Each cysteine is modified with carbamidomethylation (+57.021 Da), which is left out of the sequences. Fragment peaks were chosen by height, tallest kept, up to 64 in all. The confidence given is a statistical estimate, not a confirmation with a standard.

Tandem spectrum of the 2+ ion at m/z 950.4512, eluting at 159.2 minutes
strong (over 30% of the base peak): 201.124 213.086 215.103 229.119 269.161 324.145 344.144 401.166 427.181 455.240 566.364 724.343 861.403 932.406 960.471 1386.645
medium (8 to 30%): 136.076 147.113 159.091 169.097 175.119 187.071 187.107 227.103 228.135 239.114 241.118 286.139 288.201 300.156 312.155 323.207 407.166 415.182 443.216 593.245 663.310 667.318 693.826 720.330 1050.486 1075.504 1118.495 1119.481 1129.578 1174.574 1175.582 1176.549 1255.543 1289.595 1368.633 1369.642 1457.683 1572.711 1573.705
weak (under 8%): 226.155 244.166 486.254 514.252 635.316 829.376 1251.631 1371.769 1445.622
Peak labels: [(269.161, "y2"), (455.240, "y3"), (667.318, "y5"), (724.343, "y6"), (861.403, "y7"), (960.471, "y8"), (1075.504, "y9"), (1174.574, "y10"), (1289.595, "y11"), (1386.645, "y12"), (693.826, "y12++"), (1457.683, "y13"), (1572.711, "y14"), (215.103, "b2"), (443.216, "b4"), (514.252, "b5"), (1176.549, "b11"), (1368.633, "y12-H2O"), (187.107, "a2"), (486.254, "a5"), (169.097, "int AP"), (187.071, "int N(+0.98)A"), (201.124, "int DI-CO"), (213.086, "int PD"), (229.119, "int DI"), (300.156, "int IN(+0.98)A"), (312.155, "int PDV"), (324.145, "int WH"), (344.144, "int DIN(+0.98)"), (407.166, "int HGPD"), (415.182, "int DIN(+0.98)A"), (427.181, "int PDVD"), (663.310, "int PDVDVH"), (159.091, "imm W"), (1175.582, "y10 isotope"), (1369.642, "y12-H2O isotope")]
First choice: VDIN(+0.98)APDVDVHGPDWHL
Estimated confidence: almost certain
Formula: C85H122N22O28; Mass error: +4.2 ppm; Taxon: Homo sapiens; Neutral mass: 1898.888 Da; Order taken from the database: V1-D2, P13-D14, H16-L17

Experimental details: The sample was sourced from Homo sapiens. Sample conditions: material: colon mucosa biopsy; clinical group: rheumatoid arthritis, gastrointestinal healthy; method: label-free LC-MS/MS, Q Exactive Plus, positive DDA. How were the ions fragmented? By HCD.